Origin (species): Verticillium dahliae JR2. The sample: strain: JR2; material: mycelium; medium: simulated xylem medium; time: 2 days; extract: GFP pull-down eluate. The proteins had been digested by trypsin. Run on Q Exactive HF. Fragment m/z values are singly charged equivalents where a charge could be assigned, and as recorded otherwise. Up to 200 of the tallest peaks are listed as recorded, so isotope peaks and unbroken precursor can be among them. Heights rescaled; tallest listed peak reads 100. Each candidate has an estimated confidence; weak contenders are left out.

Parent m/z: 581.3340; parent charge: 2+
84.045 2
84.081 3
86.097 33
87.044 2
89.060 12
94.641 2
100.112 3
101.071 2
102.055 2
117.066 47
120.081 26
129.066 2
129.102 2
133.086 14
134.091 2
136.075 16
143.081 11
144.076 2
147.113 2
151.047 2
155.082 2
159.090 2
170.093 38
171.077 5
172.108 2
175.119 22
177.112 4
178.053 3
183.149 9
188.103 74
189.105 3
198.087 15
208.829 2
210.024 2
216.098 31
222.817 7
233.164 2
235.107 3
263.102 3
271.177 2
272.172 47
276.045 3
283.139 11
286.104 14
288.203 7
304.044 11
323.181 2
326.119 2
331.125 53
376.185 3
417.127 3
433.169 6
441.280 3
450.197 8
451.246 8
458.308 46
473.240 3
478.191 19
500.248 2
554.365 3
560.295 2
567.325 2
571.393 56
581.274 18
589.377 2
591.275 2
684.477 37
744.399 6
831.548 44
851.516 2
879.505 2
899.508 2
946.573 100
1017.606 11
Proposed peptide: (+57.02)-SADFLLGLLR
Assignment confidence: fairly high
PTMs: carbamidomethylation on the N-terminus
Formula: C53H88N14O15
Precursor error: -1.6 ppm
Intensity explained: 68%
Cleavages seen: 8 of 9
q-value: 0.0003
Measured neutral mass: 1160.653 Da
Peak annotations: 175.119 y1, 288.203 y2, 458.308 y4, 571.393 y5, 684.477 y6, 831.548 y7, 946.573 y8, 1017.606 y9, 216.098 b2, 331.125 b3, 478.191 b4, 591.275 b5, 271.177 y2-NH3, 441.280 y4-NH3, 554.365 y5-NH3, 198.087 b2-H2O, 117.066 a1, 188.103 a2, 450.197 a4, 235.107 internal-DF-CO, 263.102 internal-DF, 376.185 internal-DFL, 86.097 imm L/I, 120.081 imm F, 189.105 a2 M+1